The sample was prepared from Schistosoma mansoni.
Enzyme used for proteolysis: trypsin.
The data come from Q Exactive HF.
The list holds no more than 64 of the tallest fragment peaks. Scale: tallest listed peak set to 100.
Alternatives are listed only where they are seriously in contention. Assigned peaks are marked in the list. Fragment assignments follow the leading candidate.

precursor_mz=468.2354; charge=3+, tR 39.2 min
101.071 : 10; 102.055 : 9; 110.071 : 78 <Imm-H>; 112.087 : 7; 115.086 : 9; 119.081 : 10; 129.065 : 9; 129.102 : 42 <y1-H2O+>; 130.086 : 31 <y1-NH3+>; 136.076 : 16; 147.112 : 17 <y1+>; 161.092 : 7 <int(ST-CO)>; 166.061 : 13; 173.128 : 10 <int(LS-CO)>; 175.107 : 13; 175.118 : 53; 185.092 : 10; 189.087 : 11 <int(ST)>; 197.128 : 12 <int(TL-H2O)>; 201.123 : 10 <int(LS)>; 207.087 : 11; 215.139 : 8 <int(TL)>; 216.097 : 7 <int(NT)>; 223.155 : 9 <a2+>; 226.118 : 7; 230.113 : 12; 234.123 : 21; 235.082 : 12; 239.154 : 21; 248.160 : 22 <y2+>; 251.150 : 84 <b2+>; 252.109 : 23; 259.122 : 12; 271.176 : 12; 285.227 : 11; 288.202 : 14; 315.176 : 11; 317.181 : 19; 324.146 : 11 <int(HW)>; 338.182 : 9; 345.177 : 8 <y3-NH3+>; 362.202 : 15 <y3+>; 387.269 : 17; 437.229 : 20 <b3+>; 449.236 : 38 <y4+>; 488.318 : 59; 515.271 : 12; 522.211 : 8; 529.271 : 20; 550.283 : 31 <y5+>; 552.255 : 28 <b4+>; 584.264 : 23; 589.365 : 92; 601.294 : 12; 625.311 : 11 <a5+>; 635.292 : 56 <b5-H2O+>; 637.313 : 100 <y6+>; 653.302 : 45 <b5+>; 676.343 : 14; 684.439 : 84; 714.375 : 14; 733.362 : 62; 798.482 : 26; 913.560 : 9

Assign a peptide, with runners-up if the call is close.
LHWDTLSTSNTK
Match confidence: 0.99
Likely also present: TQKLENVTTVLR (3+), giving 175.118 = y1+ | 230.113 = b2+ | 288.202 = y2+ | 387.269 = y3+ | 488.318 = y4+ | 589.365 = y5+ | 714.375 = b6+